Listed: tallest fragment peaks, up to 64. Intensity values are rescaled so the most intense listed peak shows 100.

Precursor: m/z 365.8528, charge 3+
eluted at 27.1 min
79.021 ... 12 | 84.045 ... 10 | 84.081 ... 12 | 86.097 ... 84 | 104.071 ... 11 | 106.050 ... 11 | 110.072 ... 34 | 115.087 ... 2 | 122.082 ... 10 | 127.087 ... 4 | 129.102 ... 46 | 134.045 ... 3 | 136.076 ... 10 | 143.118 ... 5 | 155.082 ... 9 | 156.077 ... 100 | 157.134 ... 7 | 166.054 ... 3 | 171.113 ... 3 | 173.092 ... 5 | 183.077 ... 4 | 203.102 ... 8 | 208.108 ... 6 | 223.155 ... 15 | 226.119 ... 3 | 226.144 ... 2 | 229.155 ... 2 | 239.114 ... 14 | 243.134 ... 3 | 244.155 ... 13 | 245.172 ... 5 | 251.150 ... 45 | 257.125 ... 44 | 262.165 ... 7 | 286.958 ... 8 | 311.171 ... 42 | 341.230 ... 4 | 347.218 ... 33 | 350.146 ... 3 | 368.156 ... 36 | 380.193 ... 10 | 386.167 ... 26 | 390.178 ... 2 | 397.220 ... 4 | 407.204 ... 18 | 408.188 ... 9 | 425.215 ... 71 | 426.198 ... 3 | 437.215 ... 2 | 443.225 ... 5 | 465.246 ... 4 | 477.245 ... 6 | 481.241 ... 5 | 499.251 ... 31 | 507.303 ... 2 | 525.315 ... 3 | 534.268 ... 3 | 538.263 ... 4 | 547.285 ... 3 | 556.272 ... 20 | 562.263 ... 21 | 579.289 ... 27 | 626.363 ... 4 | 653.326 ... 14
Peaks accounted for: 156.077: y1; 86.097: imm(L/I); 425.215: b4-H2O; 257.125: y2; 311.171: b3-H2O; 368.156: y3-H2O; 110.072: imm(H); 499.251: y4; 579.289: b6-H2O; 386.167: y3; 556.272: y5; 239.114: y2-H2O; 653.326: y6; 84.081: imm(K-NH3); 84.045: imm(E-H2O); 155.082: PG internal; 481.241: y4-H2O; 173.092: a2; 443.225: b4; 143.118: GL-CO internal; 183.077: b2-H2O; 127.087: PG-CO internal; 538.263: y5-H2O; 397.220: KNPG internal; 243.134: LE internal; 171.113: GL internal; 426.198: b4-NH3
Candidates:
1) EAKNPGLETH (prob. 99%)
Share of listed intensity explained: 63%
Cleavages seen: 6 of 9
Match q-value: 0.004
From protein: Aprataxin (APTX, Q7Z2E3)
Neutral mass: 1094.537 Da
Residues whose order the peaks leave open: E1-N4

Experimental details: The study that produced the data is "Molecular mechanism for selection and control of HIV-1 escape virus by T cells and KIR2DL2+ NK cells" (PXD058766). Organisms in this study: Homo sapiens and Human immunodeficiency virus 1. Sample details: strain: CD4.221-C*12:02; material: B lymphoblastoid cells; treatment: HIV-1 NL4-3 PolV472A infection; genotype: virus Pol V472A mutant; time: 3 days post infection; extract: HLA class I peptides (W6/32 immunoprecipitation); fraction: odd fraction pool. Was there a digestion step? No, the peptides were measured without protease treatment. Data were collected on Q Exactive HF.